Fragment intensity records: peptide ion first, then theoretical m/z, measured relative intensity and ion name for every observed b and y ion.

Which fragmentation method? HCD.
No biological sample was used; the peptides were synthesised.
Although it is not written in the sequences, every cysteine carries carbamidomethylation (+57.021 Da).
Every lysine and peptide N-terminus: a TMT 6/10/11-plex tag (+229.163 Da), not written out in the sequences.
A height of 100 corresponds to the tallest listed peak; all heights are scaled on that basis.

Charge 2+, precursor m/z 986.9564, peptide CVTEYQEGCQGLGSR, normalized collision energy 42
	175.1190   29% [y1]
	262.1510   3% [y2]
	319.1725   11% [y3]
	390.2009   100% [b1]
	432.2565   5% [y4]
	489.2693   43% [b2]
	590.3170   25% [b3]
	617.3365   5% [y6]
	719.3596   50% [b4]
	777.3672   3% [y7]
	834.3887   25% [y8]
	882.4229   17% [b5]
	963.4313   8% [y9]
	1010.4814   11% [b6]
	1091.4899   4% [y10]
	1139.5240   4% [b7]
	1196.5455   3% [b8]
	1254.5531   9% [y11]
	1383.5957   3% [y12]
	1484.6348   4% [b10]
	1583.7118   2% [y14]

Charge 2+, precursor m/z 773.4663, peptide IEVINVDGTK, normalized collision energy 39
	343.2543   36% [b1]
	376.2757   33% [y1]
	472.2969   88% [b2]
	477.3234   8% [y2]
	534.3448   100% [y3]
	571.3653   63% [b3]
	649.3718   25% [y4]
	684.4493   33% [b4]
	748.4402   13% [y5]
	798.4922   30% [b5]
	862.4832   29% [y6]
	897.5607   12% [b6]
	975.5672   20% [y7]
	1012.5876   30% [b7]
	1069.6091   3% [b8]
	1074.6356   11% [y8]
	1170.6567   3% [b9]
	1203.6782   15% [y9]

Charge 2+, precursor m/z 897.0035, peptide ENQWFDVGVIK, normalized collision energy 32
	359.2128   32% [b1]
	376.2757   85% [y1]
	473.2557   23% [b2]
	489.3598   48% [y2]
	588.4282   12% [y3]
	601.3143   50% [b3]
	645.4497   62% [y4]
	744.5181   84% [y5]
	787.3936   43% [b4]
	859.5450   38% [y6]
	934.4620   28% [b5]
	1006.6135   44% [y7]
	1049.4890   100% [b6]
	1148.5574   33% [b7]
	1192.6927   27% [y8]
	1205.5789   23% [b8]
	1304.6472   34% [b9]
	1320.7513   7% [y9]
	1417.7313   28% [b10]
	1434.7943   14% [y10]

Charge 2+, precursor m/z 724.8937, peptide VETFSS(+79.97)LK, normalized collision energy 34
	329.2386   100% [b1]
	376.2757   99% [y1]
	458.2812   99% [b2]
	489.3598   90% [y2]
	559.3289   60% [b3]
	706.3973   61% [b4]
	793.4293   22% [b5]

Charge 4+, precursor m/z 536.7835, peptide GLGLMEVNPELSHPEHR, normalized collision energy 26
	175.1190   6% [y1]
	269.6403   2% [y4²⁺]
	312.1779   7% [y2]
	338.1697   1% [y5²⁺]
	367.8527   14% [y9³⁺]
	381.6857   2% [y6²⁺]
	400.2757   2% [b2]
	405.8670   3% [y10³⁺]
	438.2278   4% [y7²⁺]
	457.2972   19% [b3]
	502.7491   4% [y8²⁺]
	525.5842   2% [y13³⁺]
	538.2732   18% [y4]
	551.2755   100% [y9²⁺]
	570.3813   76% [b4]
	608.2969   56% [y10²⁺]
	657.8311   29% [y11²⁺]
	675.3322   5% [y5]
	701.4218   31% [b5]
	722.3524   23% [y12²⁺]
	762.3641   9% [y6]
	787.8726   8% [y13²⁺]
	830.4644   51% [b6]
	875.4482   6% [y7]
	929.5328   6% [b7]
	1004.4908   1% [y8]
	1043.5757   3% [b8]
	1101.5436   3% [y9]